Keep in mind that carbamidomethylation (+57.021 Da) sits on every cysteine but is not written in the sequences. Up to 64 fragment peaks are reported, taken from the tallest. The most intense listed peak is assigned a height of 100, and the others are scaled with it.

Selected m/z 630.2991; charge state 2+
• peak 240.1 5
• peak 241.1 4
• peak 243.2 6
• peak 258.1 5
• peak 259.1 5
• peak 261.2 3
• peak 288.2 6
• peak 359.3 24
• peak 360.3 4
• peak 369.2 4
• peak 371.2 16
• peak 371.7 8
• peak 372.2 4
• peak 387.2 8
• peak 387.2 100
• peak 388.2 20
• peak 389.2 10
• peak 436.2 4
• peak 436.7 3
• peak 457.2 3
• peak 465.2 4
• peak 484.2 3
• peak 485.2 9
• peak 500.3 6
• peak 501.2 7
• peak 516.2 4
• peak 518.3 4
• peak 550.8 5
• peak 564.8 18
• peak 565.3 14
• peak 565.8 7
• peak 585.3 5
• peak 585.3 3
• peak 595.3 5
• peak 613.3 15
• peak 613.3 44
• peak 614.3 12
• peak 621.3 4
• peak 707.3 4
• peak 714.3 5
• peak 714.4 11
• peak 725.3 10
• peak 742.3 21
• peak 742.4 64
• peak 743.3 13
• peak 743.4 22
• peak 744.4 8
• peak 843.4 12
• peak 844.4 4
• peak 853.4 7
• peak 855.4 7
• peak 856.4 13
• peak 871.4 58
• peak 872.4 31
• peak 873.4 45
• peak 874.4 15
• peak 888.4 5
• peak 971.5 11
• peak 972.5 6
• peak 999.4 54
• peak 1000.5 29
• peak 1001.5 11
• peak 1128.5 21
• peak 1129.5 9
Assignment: RMVPEEEQEL
Conf.: 0.99
Mods: none; Chemical formula: C52H86N14O20S; Calculated mass: 1258.5864 Da; Precursor mass error: -2.1 ppm; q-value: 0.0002; Protein: Retinaldehyde-binding protein 1 (RLBP1, P12271); Position in protein: 9-18; Organism: Homo sapiens; Neutral mass: 1258.584 Da; Stretches of unproven order: R1-M2
Fragment assignments: b3+ (387.2) | b6+ (742.4) | b7+ (871.4) | b8+ (999.4) | y7+ (873.4) | b5+ (613.3) | b7+ iso1 (872.4) | b8+ iso1 (1000.5) | a3+ (359.3) | b9+ (1128.5) | b3+ iso1 (388.2) | b9++ (564.8) | y3-H2O+ (371.2) | y7+ iso1 (874.4) | b6+ iso1 (743.3) | y7-NH3+ (856.4) | b5+ iso1 (614.3) | a7+ (843.4) | a6+ (714.4) | a8+ (971.5) | b6-NH3+ (725.3) | y3+ (389.2) | b9+ iso1 (1129.5) | b6++ (371.7) | y7-H2O+ (855.4) | y4-NH3+ (501.2) | b7-H2O+ (853.4) | y2-H2O+ (243.2) | b2+ (288.2) | b5-H2O+ (595.3) | y4+ (518.3) | prec-H2O++ (621.3) | b3-H2O+ (369.2) | y2+ (261.2) | a5+ (585.3) | b4+ (484.2)

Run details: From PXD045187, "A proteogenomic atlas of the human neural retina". Species: Homo sapiens. Experimental condition: material: neural retina; clinical group: healthy (no visual impairment). Digested with chymotrypsin. Recorded on timsTOF Pro 2. Fragment masses are of low resolution, good to about 0.5 m/z.